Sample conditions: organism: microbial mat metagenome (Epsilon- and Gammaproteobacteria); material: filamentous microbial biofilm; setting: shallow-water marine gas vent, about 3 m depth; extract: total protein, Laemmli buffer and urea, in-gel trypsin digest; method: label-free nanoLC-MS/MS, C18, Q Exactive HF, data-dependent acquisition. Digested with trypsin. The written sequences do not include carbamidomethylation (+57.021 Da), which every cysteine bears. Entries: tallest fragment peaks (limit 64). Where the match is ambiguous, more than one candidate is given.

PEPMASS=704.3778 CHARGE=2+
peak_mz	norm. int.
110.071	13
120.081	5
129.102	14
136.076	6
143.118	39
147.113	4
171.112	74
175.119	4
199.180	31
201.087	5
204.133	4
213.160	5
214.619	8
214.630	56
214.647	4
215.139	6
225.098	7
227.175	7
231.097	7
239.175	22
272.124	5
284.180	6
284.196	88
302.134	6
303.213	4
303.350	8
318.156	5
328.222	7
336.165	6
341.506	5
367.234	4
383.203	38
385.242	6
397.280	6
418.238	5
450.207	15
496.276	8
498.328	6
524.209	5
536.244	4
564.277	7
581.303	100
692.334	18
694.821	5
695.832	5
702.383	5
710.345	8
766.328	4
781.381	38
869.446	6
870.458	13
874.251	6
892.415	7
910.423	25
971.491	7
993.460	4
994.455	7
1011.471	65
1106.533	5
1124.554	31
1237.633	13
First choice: AVILTEAEPTHNL (0.99)
PTMs: none | Theoretical neutral mass: 1406.7405 Da | Precursor error: +0.4 ppm | Share of listed intensity explained: 73% | Cleavages seen: 8 of 12 | Observed mass: 1406.741 Da | Order not shown by the fragments: A1-V2, P9-T10, H11-L13
Annotated peaks:
110.071 immonium H
143.118 a2+
171.112 b2+
199.180 int(IL-CO)
201.087 int(EA)
213.160 int(VI)
215.139 int(LT)
227.175 int(IL)
231.097 int(TE)
284.196 b3+
302.134 int(TEA)
318.156 int(PTH-H2O)
328.222 int(ILT)
336.165 int(PTH)
383.203 y3+
397.280 b4+
450.207 int(PTHN)
498.328 b5+
564.277 y5-NH3+
581.303 y5+
692.334 y6-H2O+
710.345 y6+
781.381 y7+
892.415 y8-H2O+
910.423 y8+
993.460 y9-H2O+
1011.471 y9+
1124.554 y10+
1237.633 y11+